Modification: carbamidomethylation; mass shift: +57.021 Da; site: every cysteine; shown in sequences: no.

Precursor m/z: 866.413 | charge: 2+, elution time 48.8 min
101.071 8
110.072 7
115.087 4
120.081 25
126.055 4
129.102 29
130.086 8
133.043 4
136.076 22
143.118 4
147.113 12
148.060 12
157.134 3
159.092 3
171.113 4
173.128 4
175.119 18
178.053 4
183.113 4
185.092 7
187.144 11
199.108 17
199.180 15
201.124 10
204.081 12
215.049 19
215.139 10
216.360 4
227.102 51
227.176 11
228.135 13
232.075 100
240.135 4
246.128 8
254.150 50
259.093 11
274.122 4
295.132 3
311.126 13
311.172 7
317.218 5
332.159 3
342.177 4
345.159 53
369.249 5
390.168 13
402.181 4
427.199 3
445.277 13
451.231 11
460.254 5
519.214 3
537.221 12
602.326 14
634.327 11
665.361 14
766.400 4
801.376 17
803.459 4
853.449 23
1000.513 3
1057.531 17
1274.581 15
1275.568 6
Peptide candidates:
- ACLIGCGFSTGYGAAVK, 99%
Mods: only the fixed ones | Calculated monoisotopic mass: 1730.8120 Da | Bond coverage: 11 of 16 | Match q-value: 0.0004 | Taxon: Mus musculus | Stretches of unproven order: A1-C2, G5-C6, G11-Y12, G13-A14, A15-V16
Assignments:
120.08	Imm-F
129.10	y1-H2O
130.09	y1-NH3
133.04	Imm-C(cam)
136.08	Imm-Y
147.11	y1
204.08	a2
232.08	b2
317.22	y3
345.16	b3
445.28	y5
665.36	y7
766.40	y8
853.45	y9
1000.51	y10
1057.53	y11
1274.58	y13

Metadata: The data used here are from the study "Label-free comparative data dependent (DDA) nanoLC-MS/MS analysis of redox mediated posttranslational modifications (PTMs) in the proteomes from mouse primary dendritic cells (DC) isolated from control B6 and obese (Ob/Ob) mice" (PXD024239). Species of origin: Mus musculus. The study asks whether obesity and type 2 diabetes-like metabolic conditions increase glycation, glycoxidation and carbonylation of proteins in antigen presenting cells. Dendritic cells were isolated from leptin-deficient Ob/Ob mice and age-matched C57BL/6 controls in biological triplicates, and label-free bottom-up proteomics mapped redox-mediated post-translational modifications. The sample was digested using trypsin. The instrument was Q Exactive HF.